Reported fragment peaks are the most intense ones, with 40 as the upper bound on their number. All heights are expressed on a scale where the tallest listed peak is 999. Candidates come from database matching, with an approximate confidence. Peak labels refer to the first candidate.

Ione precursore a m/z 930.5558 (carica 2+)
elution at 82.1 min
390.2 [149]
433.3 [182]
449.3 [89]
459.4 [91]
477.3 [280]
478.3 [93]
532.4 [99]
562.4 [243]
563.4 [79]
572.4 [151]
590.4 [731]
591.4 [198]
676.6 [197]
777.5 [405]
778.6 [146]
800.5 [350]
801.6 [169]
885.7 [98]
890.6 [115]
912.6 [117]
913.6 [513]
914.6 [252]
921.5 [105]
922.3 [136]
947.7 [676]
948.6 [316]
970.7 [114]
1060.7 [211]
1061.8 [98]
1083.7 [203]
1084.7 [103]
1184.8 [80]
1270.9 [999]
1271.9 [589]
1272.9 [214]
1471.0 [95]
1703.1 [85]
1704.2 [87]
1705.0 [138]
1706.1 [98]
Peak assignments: y2 +GK(tmt) (433.3) | y3 +V (532.4) | y5 +GS (676.6) | y6 +T (777.5) | y7 +I (890.6) | y8 +G (947.7) | y9 +I (1060.7) | y11 +PL (1270.9) | y13 +SL (1471.0) | b1 +(tmt)-C(cam) (390.2) | b2 +S (477.3) | b3 +L (590.4) | b5 +PL (800.5) | b6 +I (913.6) | b7 +G (970.7) | b8 +I (1083.7) | b9 +T (1184.8) | b2-H2O (459.4) | b3-H2O (572.4) | a2 (449.3) | a3 (562.4) | a6 (885.7) | precursor-H2O²⁺ (921.5) | b2 M+1 (478.3) | b3 M+1 (591.4) | y6 M+1 (778.6) | b5 M+1 (801.6) | b6 M+1 (914.6) | y8 M+1 (948.6) | y9 M+1 (1061.8) | b8 M+1 (1084.7) | y11 M+1 (1271.9)
Leading candidate: (tmt)-C(cam)SLPLIGITGSVGK(tmt)
Conf.: 0.99
Mods: a TMT 6/10/11-plex tag on the N-terminus, carbamidomethylation on C1 and a TMT 6/10/11-plex tag on K14
Calculated mass: 1859.0956 Da
Backbone bonds with an ion: 10 of 13
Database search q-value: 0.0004
Measured neutral mass: 1859.097 Da

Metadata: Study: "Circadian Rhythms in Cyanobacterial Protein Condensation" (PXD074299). Sample source (organism): Synechococcus elongatus PCC 7942 = FACHB-805. Experimental condition: strain: PCC 7942; time: dusk; extract: soluble supernatant fraction. The proteins underwent trypsin digestion. Measured on Orbitrap Fusion Lumos (CID). Fragments were measured at unit resolution, so match them within 0.5 m/z.